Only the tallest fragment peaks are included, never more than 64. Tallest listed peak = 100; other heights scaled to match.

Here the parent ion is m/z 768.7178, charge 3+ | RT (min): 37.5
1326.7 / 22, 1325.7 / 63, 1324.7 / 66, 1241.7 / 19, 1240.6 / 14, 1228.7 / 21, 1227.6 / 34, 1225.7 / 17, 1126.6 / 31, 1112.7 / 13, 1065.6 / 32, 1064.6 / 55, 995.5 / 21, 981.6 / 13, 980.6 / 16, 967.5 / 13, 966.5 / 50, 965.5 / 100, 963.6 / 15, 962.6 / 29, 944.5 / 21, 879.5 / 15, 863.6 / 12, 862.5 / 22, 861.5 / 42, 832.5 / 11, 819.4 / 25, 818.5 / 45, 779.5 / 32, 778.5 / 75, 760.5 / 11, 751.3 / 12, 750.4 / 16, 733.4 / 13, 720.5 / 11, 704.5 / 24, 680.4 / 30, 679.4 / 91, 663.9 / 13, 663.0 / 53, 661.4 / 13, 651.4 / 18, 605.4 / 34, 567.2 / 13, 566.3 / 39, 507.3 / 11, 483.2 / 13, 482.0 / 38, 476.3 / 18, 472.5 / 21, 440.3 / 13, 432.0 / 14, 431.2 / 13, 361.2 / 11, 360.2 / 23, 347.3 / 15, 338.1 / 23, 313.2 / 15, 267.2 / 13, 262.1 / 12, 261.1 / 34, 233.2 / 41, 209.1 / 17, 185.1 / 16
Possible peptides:
  AHELDLVTTPYVFNVEEAEK 99%
Monoisotopic mass: 2303.1321 Da; Error: -0.2 ppm; Intensity explained: 65%; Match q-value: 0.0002
Annotation:
- b2, 209.1
- b3, 338.1
- y3, 347.3
- b8^2+, 440.3
- y4, 476.3
- b5, 566.3
- b5 13C, 567.2
- y5, 605.4
- a6, 651.4
- b6-H2O or b12-H2O^2+, 661.4
- y11^2+, 663.0
- b6, 679.4
- b6 13C, 680.4
- y6, 704.5
- b7-H2O, 760.5
- b7, 778.5
- b7 13C, 779.5
- y7, 818.5
- y7 13C, 819.4
- b8, 879.5
- b9-H2O, 962.6
- b9-H2O 13C, 963.6
- y8, 965.5
- y8 13C, 966.5
- b9, 980.6
- y9, 1064.6
- y9 13C, 1065.6
- y10, 1227.6
- y10 13C, 1228.7
- b11, 1240.6
- y11, 1324.7
- y11 13C, 1325.7

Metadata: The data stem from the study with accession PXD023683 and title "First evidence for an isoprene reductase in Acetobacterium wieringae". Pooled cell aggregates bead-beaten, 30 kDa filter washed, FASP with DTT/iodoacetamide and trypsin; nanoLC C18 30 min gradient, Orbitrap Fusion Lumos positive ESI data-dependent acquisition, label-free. Sample conditions: organism: enrichment culture (Acetobacterium wieringae and Comamonas sp.); material: cells; medium: H2/bicarbonate minimal medium; treatment: no isoprene; time: 10 days. Protease used: trypsin. Fragmentation: HCD; instrument: Orbitrap Fusion Lumos. The fragment scans are low resolution (about ±0.5 m/z).